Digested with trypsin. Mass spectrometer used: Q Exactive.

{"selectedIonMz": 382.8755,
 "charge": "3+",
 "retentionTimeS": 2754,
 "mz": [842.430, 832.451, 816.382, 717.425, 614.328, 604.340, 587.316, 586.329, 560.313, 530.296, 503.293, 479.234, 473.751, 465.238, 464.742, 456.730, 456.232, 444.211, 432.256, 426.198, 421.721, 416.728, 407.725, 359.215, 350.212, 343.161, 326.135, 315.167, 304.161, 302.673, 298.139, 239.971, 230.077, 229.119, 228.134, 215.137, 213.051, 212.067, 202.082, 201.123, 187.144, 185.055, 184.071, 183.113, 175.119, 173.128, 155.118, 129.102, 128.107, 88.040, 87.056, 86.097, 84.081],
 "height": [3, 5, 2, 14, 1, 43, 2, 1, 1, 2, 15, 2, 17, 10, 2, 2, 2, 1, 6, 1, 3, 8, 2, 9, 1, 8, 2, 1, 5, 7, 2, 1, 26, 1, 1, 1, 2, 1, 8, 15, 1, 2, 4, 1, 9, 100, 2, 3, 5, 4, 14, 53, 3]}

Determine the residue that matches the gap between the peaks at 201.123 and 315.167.
A residue mass of 114.043, that of asparagine (N), matches the observed gap of 114.044.

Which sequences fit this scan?
SLNDITAKER (prob. 99%)

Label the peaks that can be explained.
84.081  imm(K-NH3)
86.097  imm(L/I)
87.056  imm(N)
88.040  imm(D)
173.128  a2
175.119  y1
183.113  b2-H2O
187.144  internal IT-CO
201.123  b2
202.082  internal ND-CO
215.137  internal IT
228.134  internal LN
229.119  internal DI
230.077  internal ND
298.139  b3-NH3
302.673  y5++
304.161  y2
315.167  b3
343.161  internal LND
350.212  y6-H2O++
359.215  y6++
407.725  y7-H2O++
416.728  y7++
432.256  y3
444.211  internal NDIT
464.742  y8-H2O++
465.238  y8-NH3++
473.751  y8++
503.293  y4
530.296  y9++
586.329  y5-H2O
587.316  y5-NH3
604.340  y5
717.425  y6
832.451  y7

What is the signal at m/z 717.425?
Ion: y6. m/z: 717.425. Corresponds to the last 6 residues (ITAKER), charge 1+.

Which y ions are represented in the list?
y1, y2, y3, y4, y5, y6, y7, y8 and y9.

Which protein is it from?
ATP synthase peripheral stalk subunit OSCP, mitochondrial (ATP5PO, P48047, Homo sapiens), residues 91 to 100.

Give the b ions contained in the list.
b2 and b3.